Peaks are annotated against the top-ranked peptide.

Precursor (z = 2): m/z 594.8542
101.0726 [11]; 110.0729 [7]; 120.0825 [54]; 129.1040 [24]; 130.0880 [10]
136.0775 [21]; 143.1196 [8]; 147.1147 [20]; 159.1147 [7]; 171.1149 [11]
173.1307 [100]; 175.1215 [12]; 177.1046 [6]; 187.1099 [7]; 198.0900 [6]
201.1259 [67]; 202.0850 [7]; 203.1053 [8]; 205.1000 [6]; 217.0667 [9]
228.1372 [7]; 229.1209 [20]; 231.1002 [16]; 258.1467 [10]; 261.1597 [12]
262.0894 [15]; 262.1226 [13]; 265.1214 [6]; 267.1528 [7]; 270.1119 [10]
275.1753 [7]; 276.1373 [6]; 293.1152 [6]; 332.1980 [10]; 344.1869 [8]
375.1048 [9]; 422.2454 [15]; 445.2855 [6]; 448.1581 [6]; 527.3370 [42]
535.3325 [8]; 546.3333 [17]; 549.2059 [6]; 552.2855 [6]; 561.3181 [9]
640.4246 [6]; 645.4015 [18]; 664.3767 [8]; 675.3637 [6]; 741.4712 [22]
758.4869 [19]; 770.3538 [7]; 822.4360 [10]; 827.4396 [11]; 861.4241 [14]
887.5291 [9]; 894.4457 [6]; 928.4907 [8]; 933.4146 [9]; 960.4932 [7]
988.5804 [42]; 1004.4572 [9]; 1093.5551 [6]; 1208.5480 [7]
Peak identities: 147.1147 y1 +K; 261.1597 y2 +N; 332.1980 y3 +A; 445.2855 y4 +L; 546.3333 y5 +T; 645.4015 y6 +V; 758.4869 y7 +L; 887.5291 y8 +E; 988.5804 y9 +T; 201.1259 b2 +TV; 129.1040 y1-H2O; 130.0880 y1-NH3; 173.1307 a2; 344.1869 internal TEL
Ranked matches: {"TVTELVTLANK": "firm, 99%"}
Precursor error: +14.9 ppm; Intensity explained: 40%; Bond coverage: 9 of 10; Stretches of unproven order: T1-V2

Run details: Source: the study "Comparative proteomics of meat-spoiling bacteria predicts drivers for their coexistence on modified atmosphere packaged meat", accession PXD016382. Experimental condition: material: bacterial cells; medium: meat simulation medium; time: exponential growth phase. Digestion: trypsin. MS/MS on Q Exactive HF-X, fragmentation by HCD.